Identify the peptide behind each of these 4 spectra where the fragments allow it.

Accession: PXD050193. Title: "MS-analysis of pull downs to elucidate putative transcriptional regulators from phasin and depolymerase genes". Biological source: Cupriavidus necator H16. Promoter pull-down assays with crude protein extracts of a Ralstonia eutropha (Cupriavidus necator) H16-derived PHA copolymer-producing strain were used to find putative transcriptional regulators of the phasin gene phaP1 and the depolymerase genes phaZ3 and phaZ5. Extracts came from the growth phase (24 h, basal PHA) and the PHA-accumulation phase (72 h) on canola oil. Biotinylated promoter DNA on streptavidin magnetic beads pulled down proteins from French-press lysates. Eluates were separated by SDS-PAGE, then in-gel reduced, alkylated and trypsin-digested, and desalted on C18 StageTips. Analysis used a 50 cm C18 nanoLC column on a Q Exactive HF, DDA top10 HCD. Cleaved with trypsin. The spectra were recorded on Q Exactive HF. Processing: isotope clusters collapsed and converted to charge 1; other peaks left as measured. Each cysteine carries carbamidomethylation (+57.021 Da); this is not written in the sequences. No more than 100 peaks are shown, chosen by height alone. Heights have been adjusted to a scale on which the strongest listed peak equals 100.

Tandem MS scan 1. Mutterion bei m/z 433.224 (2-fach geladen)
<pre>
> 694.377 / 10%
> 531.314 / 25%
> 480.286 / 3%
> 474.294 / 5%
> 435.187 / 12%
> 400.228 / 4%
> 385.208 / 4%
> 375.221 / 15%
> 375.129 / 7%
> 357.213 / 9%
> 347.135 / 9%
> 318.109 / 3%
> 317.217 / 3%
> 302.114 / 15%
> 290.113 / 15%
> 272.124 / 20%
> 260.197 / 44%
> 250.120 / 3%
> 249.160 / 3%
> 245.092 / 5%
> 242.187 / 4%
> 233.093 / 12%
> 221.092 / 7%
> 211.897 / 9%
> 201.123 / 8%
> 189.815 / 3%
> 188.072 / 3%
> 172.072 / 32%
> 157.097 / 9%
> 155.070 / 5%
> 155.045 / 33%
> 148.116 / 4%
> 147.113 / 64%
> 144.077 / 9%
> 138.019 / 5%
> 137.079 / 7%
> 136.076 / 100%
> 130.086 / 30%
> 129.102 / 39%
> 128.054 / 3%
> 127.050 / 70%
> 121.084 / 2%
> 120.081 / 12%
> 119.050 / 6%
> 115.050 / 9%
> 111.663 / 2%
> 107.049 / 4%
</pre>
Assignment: GNYGVDIK
Probability: 99%
Monoisotopic mass: 864.4341 Da
Measured neutral mass: 864.433 Da
Fragment matches:
- 136.076: imm Y
- 147.113: y1
- 260.197: y2
- 129.102: y1-H2O
- 155.045: b2-NH3
- 172.072: b2
- 130.086: y1-NH3
- 531.314: y5
- 272.124: int(GVD)
- 375.221: y3
- 435.187: int(YGVD)
- 694.377: y6
- 144.077: a2
- 157.097: int(GV)
- 357.213: y3-H2O
- 375.129: b4-NH3
- 221.092: int(YG)
- 137.079: imm Y+i
- 474.294: y4
- 148.116: y1+i
- 242.187: y2-H2O
- 385.208: int(GVDI)
- 318.109: b3-NH3

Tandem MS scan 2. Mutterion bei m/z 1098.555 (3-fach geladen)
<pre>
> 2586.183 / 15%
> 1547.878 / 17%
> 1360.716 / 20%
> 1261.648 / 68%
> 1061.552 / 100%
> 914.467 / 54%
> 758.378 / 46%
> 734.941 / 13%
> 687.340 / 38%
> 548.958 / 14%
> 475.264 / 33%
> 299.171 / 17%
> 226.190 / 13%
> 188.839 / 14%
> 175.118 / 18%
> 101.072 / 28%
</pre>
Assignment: KM[Oxidation]GLDATGLM[Oxidation]VQVDGSQGLVTVFGVAPDQATR
Probability: 90%
Monoisotopic mass: 3292.6432 Da
Measured neutral mass: 3292.643 Da
Fragment matches:
- 1261.648: y12
- 914.467: y9
- 758.378: y7
- 687.340: y6
- 475.264: y4
- 101.072: imm Q
- 1360.716: y13
- 175.118: y1
- 299.171: int(QGL)

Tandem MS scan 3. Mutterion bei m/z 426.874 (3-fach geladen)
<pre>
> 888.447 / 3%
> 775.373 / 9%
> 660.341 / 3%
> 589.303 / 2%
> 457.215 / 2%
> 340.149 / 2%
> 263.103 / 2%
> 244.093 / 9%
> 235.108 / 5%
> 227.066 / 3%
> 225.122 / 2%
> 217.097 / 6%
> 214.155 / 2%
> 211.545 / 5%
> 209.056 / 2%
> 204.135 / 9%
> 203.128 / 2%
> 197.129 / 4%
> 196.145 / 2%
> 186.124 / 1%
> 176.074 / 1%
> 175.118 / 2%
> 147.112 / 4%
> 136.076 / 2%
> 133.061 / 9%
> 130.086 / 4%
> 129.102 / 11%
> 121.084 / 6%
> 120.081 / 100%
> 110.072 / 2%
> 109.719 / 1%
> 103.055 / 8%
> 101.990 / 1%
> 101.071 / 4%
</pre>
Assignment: FDQLDANRDGK
Probability: 99%
Monoisotopic mass: 1277.6000 Da
Measured neutral mass: 1277.600 Da
Fragment matches:
- 120.081: imm F
- 129.102: y1-H2O
- 775.373: y7
- 204.135: y2
- 244.093: int(DQ)
- 121.084: imm F+i
- 235.108: a2
- 101.071: imm Q
- 130.086: y1-NH3
- 147.112: y1
- 888.447: y8
- 660.341: y6
- 263.103: b2
- 457.215: int(DANR)
- 589.303: y5
- 186.124: y2-H2O

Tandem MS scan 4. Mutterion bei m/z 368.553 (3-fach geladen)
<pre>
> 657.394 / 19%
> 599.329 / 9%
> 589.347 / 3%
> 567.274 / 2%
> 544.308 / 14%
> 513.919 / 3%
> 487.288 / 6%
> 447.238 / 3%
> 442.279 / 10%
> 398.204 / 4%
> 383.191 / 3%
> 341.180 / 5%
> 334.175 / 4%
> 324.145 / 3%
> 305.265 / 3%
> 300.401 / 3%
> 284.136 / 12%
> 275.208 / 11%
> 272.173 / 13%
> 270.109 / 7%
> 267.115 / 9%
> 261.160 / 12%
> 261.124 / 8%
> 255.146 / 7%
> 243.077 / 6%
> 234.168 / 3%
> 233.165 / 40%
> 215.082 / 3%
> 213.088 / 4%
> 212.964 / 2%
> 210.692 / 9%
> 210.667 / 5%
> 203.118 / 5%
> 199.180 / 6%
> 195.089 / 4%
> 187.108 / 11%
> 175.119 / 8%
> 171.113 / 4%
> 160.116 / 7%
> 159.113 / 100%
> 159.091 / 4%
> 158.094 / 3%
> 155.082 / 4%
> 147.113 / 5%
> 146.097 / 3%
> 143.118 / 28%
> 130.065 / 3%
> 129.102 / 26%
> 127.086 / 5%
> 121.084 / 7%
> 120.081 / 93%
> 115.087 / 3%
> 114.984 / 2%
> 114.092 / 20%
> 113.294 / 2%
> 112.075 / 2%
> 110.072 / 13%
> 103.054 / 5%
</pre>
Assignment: SVFIIGPDKK
Probability: 70%
Next best: SVFLIGPDKK - 30%
These differ only by I and L, which have the same mass.
Measured neutral mass: 1102.637 Da
Fragment matches for the first candidate:
- 159.113: a2
- 120.081: imm F
- 233.165: int(FI-CO)
- 143.118: int(IG-CO)
- 129.102: y1-H2O
- 657.394: y6
- 544.308: y5
- 261.160: int(FI)
- 187.108: b2
- 275.208: y2
- 270.109: int(GPD)
- 121.084: imm F+i
- 160.116: a2+i
- 487.288: y4
- 341.180: int(PDK)
- 147.113: y1
- 127.086: int(GP-CO)
- 155.082: int(GP)
- 171.113: int(IG)
- 398.204: int(GPDK)
- 213.088: int(PD)
- 334.175: b3
- 383.191: int(IGPD)
- 234.168: int(FI-CO)+i